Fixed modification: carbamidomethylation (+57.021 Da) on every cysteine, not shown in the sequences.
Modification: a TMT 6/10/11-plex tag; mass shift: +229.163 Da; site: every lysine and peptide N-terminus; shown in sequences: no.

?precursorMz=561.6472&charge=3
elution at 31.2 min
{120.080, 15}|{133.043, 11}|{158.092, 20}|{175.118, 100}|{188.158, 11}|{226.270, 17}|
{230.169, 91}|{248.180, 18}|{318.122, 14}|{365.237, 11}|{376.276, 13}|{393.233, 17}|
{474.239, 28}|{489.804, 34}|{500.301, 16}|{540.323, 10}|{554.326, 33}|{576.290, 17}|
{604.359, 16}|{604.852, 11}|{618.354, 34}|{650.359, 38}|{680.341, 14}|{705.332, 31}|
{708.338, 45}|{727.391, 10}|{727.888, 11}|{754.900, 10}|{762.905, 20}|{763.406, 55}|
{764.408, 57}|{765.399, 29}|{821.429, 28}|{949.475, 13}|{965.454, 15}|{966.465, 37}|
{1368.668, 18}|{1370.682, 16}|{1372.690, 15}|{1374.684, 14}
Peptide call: YLKDEQLCR (prob. 99%)
Molecular formula: C68[13C]8H125N17[15N]2O21S; Share of listed intensity explained: 41%; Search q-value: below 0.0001; Source protein: Lysine-specific demethylase 9 (RSBN1, Q5VWQ0); Protein positions: 311-319; Species: Homo sapiens; Measured neutral mass: 1681.920 Da
Peak labels: imm(C(cam)) (133.043) | y1-NH3 (158.092) | y1 (175.118) | tag ion (230.169) | y2-NH3 (318.122) | a1 (365.237) | b1 (393.233) | b4^2+ (489.804) | b5^2+ (554.326) | y4 (576.290) | b6^2+ (618.354) | y5 (705.332)

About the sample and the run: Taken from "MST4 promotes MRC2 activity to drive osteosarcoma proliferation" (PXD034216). organism=Homo sapiens. Sample details: strain: SaOS-2; material: osteosarcoma cells; tmt mix: MST4 overexpression and empty vector control, three replicates each. Protease for the digest: trypsin. Spectra were recorded on Orbitrap Fusion using HCD fragmentation.